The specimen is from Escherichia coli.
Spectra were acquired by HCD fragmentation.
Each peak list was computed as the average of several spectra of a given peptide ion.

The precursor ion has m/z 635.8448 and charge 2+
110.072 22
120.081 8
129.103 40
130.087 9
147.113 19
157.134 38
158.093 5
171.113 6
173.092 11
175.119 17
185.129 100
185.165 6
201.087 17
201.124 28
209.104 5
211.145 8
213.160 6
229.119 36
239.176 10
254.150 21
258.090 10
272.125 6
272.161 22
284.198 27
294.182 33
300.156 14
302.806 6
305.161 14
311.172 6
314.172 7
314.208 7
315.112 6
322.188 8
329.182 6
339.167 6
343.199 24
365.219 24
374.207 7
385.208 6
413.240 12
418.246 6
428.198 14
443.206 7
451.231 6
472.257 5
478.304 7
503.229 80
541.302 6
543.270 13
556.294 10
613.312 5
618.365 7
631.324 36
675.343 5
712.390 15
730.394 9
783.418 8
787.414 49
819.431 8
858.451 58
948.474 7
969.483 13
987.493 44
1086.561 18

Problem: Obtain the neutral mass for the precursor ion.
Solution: 1269.675 Da = 2 × (m/z − 1.00728).

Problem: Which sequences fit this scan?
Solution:
1) ALVEAGVKPC[Carbamidomethyl]GLG 99%

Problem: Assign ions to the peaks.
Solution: 157.134: a2, 171.113: y2-18, 173.092: internal-EA-28, 185.129: b2, 185.165: internal-LV-28, 201.087: internal-EA, 201.124: internal-VE-28, 213.160: internal-LV, 229.119: internal-VE, 258.090: internal-PC[Carbamidomethyl], 284.198: b3, 300.156: internal-VEA, 315.112: internal-PC[Carbamidomethyl]G, 413.240: b4, 428.198: internal-PC[Carbamidomethyl]GL, 443.206: internal-KPC[Carbamidomethyl]G, 503.229: y5, 541.302: b6, 631.324: y6, 730.394: y7, 787.414: y8, 858.451: y9, 969.483: y10-18, 987.493: y10, 1086.561: y11

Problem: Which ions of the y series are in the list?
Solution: y5, y6, y7, y8, y9, y10 and y11.